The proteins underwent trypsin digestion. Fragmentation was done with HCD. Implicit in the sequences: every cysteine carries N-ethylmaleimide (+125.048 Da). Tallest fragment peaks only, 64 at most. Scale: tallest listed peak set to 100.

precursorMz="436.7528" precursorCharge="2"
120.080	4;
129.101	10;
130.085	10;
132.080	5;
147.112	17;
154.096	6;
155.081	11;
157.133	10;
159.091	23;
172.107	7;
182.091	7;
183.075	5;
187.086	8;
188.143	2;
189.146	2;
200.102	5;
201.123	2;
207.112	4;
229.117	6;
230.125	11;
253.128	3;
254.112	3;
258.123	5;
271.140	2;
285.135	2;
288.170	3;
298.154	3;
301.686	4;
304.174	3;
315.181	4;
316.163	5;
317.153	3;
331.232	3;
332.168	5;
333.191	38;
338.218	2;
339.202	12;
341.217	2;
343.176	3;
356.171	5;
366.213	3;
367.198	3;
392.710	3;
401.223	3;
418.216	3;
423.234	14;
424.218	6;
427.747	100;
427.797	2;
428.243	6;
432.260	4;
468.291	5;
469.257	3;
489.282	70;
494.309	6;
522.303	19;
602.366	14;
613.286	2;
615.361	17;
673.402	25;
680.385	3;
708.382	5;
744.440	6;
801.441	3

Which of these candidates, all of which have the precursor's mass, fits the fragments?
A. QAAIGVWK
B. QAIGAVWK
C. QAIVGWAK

It's A: QAAIGVWK. b and y ions with a match: 10 for A, 6 for B and 4 for C.

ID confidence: near certain
Peak annotations: 129.10 y1-H2O, 130.09 y1-NH3, 147.11 y1, 159.09 Imm-W, 172.11 a2, 182.09 b2-H2O, 183.08 b2-NH3, 200.10 b2, 253.13 b3-H2O, 254.11 b3-NH3, 271.14 b3, 301.69 y5 2+, 315.18 y2-H2O, 316.16 y2-NH3, 333.19 y2, 341.22 internal AIGV, 343.18 internal GVW, 366.21 b4-H2O, 367.20 b4-NH3, 423.23 b5-H2O, 424.22 b5-NH3, 427.75 p-H2O 2+, 428.24 p-NH3 2+, 432.26 y3, 489.28 y4, 522.30 b6-H2O, 602.37 y5, 673.40 y6, 708.38 b7-H2O, 744.44 y7
Further peaks fit a co-eluting peptide: AWFHALK (2+, m/z 436.74): 258.12 b2, 331.23 y3, 468.29 y4, 613.29 b5, 615.36 y5, 801.44 y6